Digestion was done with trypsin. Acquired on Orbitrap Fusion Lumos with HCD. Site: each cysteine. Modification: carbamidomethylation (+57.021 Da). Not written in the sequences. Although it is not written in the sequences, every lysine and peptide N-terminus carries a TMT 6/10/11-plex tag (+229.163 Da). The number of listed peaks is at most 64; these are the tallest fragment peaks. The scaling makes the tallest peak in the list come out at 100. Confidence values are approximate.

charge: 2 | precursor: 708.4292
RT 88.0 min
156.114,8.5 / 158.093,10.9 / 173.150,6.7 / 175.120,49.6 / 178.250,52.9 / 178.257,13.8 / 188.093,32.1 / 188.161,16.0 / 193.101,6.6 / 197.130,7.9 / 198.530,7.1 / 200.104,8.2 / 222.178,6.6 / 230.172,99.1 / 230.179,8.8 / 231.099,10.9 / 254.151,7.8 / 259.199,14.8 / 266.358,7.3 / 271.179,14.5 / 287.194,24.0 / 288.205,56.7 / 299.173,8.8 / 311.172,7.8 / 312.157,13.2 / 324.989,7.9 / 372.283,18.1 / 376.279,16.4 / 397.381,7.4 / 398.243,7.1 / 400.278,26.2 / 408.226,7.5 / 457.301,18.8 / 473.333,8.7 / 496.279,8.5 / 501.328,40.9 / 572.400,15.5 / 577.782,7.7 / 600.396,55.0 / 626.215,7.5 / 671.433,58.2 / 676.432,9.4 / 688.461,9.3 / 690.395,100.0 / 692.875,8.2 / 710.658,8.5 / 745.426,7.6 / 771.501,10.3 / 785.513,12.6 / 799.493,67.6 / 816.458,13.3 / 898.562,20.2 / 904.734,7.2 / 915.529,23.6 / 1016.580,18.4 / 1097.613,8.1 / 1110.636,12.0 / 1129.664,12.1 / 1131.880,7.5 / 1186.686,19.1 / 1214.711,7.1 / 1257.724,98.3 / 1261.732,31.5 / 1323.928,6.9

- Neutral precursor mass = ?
  Applying (m/z − 1.00728) × 2 yields 1414.844 Da.

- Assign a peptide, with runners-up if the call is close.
  GLTVAQVTQ[+0.9840]LR, confident

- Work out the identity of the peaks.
  158.093 y1-NH3, 175.120 y1, 200.104 AQ internal, 230.172 whole tag, 231.099 TQ[+0.9840] internal, 259.199 a1, 271.179 y2-NH3, 287.194 b1, 288.205 y2, 299.173 VAQ internal, 372.283 a2, 398.243 VAQV internal, 400.278 b2, 473.333 a3, 501.328 b3, 572.400 a4, 600.396 b4, 671.433 b5, 745.426 y6, 771.501 a6, 799.493 b6, 816.458 y7, 898.562 b7, 915.529 y8, 1016.580 y9, 1110.636 b9-H2O, 1129.664 y10

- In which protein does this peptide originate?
  Large ribosomal subunit protein uL10 (rplJ, B8G1V2), residues 31 to 41.

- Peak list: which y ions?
  y1, y2, y6, y7, y8, y9 and y10.